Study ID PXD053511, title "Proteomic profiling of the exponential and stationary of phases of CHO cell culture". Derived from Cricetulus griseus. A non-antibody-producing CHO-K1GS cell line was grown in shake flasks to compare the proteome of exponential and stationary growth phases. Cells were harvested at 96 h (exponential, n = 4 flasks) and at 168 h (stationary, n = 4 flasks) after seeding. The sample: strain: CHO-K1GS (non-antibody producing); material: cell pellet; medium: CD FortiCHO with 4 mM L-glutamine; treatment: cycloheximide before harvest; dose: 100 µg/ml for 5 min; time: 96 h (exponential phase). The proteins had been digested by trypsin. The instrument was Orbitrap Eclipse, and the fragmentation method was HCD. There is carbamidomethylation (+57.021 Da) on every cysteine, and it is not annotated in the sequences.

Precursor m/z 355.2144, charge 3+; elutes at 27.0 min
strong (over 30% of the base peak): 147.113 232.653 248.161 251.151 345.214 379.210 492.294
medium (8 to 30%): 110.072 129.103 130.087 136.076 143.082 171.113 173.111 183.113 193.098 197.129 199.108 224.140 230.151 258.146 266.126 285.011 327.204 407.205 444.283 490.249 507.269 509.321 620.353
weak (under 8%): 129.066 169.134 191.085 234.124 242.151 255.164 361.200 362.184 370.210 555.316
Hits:
  LHQLQVPTK [99%]
Error: +2.6 ppm | Matched intensity: 74% | Cleavages seen: 7 of 8 | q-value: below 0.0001 | Taxon: Cricetulus griseus
Labelled peaks:
m/z 110.07: Imm-H
m/z 129.10: y1-H2O
m/z 130.09: y1-NH3
m/z 147.11: y1
m/z 169.13: internal VP-CO
m/z 171.11: internal PT-CO
m/z 173.11: y3 2+
m/z 197.13: internal VP
m/z 199.11: internal PT
m/z 230.15: y2-H2O
m/z 242.15: internal QL
m/z 248.16: y2
m/z 251.15: b2
m/z 266.13: internal HQ
m/z 327.20: y3-H2O
m/z 345.21: y3
m/z 361.20: b3-H2O
m/z 362.18: b3-NH3
m/z 370.21: internal QLQ
m/z 379.21: b3
m/z 444.28: y4
m/z 492.29: b4
m/z 507.27: internal HQLQ
m/z 555.32: y5-NH3
m/z 620.35: b5